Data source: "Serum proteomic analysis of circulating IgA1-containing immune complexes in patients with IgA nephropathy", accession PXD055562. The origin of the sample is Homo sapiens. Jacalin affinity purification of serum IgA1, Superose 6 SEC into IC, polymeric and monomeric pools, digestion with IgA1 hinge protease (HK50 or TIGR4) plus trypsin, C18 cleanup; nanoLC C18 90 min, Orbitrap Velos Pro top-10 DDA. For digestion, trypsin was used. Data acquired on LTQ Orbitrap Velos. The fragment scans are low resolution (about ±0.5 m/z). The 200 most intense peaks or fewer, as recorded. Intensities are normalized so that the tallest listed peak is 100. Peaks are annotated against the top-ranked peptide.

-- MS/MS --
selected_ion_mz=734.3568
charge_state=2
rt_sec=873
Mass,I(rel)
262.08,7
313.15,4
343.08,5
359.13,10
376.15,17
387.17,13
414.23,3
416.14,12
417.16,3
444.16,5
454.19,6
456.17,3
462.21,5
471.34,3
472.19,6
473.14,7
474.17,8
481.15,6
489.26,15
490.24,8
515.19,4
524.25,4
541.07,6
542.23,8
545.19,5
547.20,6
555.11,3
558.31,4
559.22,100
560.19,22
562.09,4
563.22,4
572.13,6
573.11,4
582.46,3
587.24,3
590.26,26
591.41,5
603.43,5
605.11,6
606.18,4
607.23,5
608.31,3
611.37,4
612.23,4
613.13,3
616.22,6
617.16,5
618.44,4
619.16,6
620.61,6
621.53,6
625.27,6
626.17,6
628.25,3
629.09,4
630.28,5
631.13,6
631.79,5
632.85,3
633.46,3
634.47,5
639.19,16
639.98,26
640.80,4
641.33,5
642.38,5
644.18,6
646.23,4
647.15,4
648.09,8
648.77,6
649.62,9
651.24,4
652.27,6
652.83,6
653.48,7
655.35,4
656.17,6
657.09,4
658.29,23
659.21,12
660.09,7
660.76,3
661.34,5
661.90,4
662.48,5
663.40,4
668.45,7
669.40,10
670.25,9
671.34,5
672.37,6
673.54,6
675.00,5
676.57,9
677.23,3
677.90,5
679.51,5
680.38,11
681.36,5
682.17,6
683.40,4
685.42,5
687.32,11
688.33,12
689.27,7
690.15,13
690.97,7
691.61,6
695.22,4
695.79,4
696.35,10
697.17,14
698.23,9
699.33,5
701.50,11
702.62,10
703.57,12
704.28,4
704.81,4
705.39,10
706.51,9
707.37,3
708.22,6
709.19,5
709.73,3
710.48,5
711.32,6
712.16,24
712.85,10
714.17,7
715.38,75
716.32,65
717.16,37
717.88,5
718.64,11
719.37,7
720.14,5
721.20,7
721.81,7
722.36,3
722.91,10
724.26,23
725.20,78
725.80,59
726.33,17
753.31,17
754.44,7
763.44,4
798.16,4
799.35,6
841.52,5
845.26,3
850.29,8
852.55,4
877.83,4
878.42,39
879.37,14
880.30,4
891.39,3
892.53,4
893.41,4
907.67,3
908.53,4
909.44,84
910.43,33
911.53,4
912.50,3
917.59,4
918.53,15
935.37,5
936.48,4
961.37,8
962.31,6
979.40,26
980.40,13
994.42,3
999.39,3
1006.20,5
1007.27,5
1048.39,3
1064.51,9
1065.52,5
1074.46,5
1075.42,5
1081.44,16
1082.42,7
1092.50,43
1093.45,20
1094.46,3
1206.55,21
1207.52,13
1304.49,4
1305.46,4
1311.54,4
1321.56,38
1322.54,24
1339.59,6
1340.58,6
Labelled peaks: 262.08 -> y2 +DK; 376.15 -> y3 +N; 489.26 -> y4 +L; 590.26 -> y5 +T; 753.31 -> y6 +Y; 909.44 -> y8 +GV; 1081.44 -> y10 +GD; 1311.54 -> y12 +TE; 387.17 -> b3 +RTE; 444.16 -> b4 +G; 559.22 -> b5 +D; 616.22 -> b6 +G; 715.38 -> b7 +V; 878.42 -> b8 +Y; 979.40 -> b9 +T; 1092.50 -> b10 +L; 1206.55 -> b11 +N; 1321.56 -> b12 +D; 891.39 -> y8-H2O; 542.23 -> b5-NH3; 961.37 -> b9-H2O; 1074.46 -> b10-H2O; 416.14 -> a4; 687.32 -> a7; 359.13 -> a3 or y3-NH3; 1064.51 -> a10 or y10-NH3; 725.20 -> precursor-H2O++; 560.19 -> b5 M+1; 591.41 -> y5 M+1; 754.44 -> y6 M+1; 879.37 -> b8 M+1; 910.43 -> y8 M+1; 980.40 -> b9 M+1; 1082.42 -> y10 M+1; 1093.45 -> b10 M+1; 1207.52 -> b11 M+1; 1322.54 -> b12 M+1
Candidate: RTEGDGVYTLNDK 99%
Modifications: none | Share of listed intensity explained: 43% | Precursor neutral mass: 1466.699 Da | Order not shown by the fragments: T2-E3